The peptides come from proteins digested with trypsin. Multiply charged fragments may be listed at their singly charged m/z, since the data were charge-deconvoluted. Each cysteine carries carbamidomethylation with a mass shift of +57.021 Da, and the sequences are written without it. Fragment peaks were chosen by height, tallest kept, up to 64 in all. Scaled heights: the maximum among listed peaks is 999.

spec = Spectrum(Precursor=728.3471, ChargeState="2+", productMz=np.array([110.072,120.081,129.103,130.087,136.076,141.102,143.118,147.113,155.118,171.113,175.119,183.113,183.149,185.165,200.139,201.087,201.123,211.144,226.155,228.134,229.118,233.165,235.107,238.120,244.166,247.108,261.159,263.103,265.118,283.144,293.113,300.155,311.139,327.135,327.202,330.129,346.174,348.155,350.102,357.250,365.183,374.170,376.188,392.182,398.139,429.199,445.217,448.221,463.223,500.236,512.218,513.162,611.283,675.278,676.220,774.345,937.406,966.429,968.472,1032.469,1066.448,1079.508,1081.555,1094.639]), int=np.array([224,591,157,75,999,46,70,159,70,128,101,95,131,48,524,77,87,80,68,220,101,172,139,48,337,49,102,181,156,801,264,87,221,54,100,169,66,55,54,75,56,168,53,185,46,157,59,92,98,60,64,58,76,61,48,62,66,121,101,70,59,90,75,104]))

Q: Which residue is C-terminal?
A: It is lysine (K).

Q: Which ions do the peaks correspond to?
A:
147.113,y1
244.166,y2
357.250,y3
1032.469,y8
311.139,b2
129.103,y1-H2O
130.087,y1-NH3
226.155,y2-H2O
968.472,y8-CH4SO
1081.555,y9-CH4SO
283.144,a2
350.102,internal-DSM[+15.9949]
376.188,internal-FID
398.139,internal-SM[+15.9949]Y
513.162,internal-DSM[+15.9949]Y
120.081,immonium F
136.076,immonium Y

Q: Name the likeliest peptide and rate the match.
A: YFIDSM[+15.9949]YYLPK (99%)